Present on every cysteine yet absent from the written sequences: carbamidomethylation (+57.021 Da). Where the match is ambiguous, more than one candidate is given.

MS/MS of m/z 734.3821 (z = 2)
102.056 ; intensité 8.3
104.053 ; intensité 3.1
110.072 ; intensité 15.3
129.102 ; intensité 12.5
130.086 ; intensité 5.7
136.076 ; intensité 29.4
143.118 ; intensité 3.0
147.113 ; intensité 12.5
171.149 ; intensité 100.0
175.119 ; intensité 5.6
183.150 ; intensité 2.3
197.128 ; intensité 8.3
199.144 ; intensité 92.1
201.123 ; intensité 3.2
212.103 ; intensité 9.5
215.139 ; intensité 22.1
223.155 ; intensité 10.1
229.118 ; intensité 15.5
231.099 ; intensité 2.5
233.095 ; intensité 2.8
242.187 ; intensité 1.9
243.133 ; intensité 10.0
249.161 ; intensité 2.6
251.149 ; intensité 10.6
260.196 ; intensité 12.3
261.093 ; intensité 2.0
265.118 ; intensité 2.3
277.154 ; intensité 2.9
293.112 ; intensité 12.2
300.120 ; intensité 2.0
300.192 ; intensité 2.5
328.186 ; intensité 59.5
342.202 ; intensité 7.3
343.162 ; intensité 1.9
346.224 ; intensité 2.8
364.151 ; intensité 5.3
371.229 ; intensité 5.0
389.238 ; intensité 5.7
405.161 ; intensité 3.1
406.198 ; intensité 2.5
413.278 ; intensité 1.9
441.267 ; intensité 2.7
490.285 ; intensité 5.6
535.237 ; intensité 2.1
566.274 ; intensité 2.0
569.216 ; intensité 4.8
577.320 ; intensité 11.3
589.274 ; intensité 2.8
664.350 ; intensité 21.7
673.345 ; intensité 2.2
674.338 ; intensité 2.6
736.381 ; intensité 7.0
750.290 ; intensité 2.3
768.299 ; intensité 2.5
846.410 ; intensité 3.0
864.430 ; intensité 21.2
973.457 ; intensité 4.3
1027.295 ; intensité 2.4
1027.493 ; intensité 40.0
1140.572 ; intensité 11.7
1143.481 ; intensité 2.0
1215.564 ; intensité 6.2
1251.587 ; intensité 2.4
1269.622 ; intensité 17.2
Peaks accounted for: 147.113 -> y1; 260.196 -> y2; 389.238 -> y3; 490.285 -> y4; 577.320 -> y5; 664.350 -> y6; 864.430 -> y8; 1027.493 -> y9; 1140.572 -> y10; 1269.622 -> y11; 199.144 -> b2; 328.186 -> b3; 441.267 -> b4; 129.102 -> y1-H2O; 130.086 -> y1-NH3; 242.187 -> y2-H2O; 371.229 -> y3-H2O; 171.149 -> a2; 300.192 -> a3; 413.278 -> a4; 201.123 -> int. VE-CO; 215.139 -> int. EI-CO; 229.118 -> int. VE; 231.099 -> int. TE; 243.133 -> int. EI; 249.161 -> int. IY-CO; 265.118 -> int. YE-CO; 277.154 -> int. IY; 293.112 -> int. YE; 342.202 -> int. VEI; 364.151 -> int. YEA; 405.161 -> int. SSTE; 406.198 -> int. EIY; 535.237 -> int. EIYE; 102.056 -> immonium E; 136.076 -> immonium Y
Candidates: {"VVEIYEASSTEIK": 0.99}
Mods: none
Monoisotopic mass: 1466.7504 Da
Share of listed intensity explained: 82%
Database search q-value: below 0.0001
Measured neutral mass: 1466.750 Da
Order not fixed by the main ion series: E6-A7

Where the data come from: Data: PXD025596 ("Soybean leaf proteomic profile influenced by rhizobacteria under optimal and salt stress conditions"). The sample originates from Glycine max. Soybean seeds were inoculated with the rhizobacteria Rhizobium sp. SL42, Hydrogenophaga sp. SL48, or both, with or without Bradyrhizobium japonicum, and grown under optimal or 150 mM NaCl conditions. Leaf proteomes were compared between inoculated and control plants to study growth promotion and salt stress responses. Sample conditions: material: leaf; setting: growth chamber, vermiculite; time: 28 days after planting. The sample was digested using trypsin. The instrument was Q Exactive HF.